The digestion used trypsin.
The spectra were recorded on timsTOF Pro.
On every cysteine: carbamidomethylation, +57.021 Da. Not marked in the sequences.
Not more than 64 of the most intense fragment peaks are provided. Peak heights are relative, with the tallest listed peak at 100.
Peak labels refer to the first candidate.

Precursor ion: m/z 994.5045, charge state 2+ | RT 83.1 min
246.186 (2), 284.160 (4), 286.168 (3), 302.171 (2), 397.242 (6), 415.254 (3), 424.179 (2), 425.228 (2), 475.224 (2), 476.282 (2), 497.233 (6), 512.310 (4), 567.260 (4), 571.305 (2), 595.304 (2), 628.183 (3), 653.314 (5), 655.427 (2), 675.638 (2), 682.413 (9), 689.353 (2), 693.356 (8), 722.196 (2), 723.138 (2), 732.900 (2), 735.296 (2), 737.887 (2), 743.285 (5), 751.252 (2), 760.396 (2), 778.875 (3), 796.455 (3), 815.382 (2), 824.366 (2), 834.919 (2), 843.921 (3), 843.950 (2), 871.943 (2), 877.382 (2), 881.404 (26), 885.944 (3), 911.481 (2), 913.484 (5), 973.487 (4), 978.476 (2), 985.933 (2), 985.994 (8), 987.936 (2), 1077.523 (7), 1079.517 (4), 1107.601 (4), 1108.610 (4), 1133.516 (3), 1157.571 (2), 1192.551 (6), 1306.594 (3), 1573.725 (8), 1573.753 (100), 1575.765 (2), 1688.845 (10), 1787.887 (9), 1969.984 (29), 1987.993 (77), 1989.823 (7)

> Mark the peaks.
1573.753  y(14)
1987.993  precursor
881.404  y(7)
1787.887  y(16)
682.413  b(7)
985.994  precursor-17^2
1077.523  y(9)
397.242  b(4)-18
497.233  internal PGLND
1192.551  y(10)
653.314  y(5)
1108.610  b(11) 13C
284.160  b(3)-18
512.310  b(5)
1107.601  b(11)
415.254  b(4)
843.921  y(15)^2
796.455  b(8)
1306.594  y(11)
302.171  b(3)
911.481  b(9)
735.296  internal PMYEDV
834.919  y(15)-18^2

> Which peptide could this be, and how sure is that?
- SLTLPGLNDPVPMYEDVK, 0.99

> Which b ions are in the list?
b3, b4, b5, b7, b8, b9 and b11.

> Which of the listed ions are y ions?
y5, y7, y9, y10, y11, y14, y15 and y16.

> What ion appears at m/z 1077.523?
That's y(9) at m/z 1077.523, in other words the last 9 residues (PVPMYEDVK), charge 1+.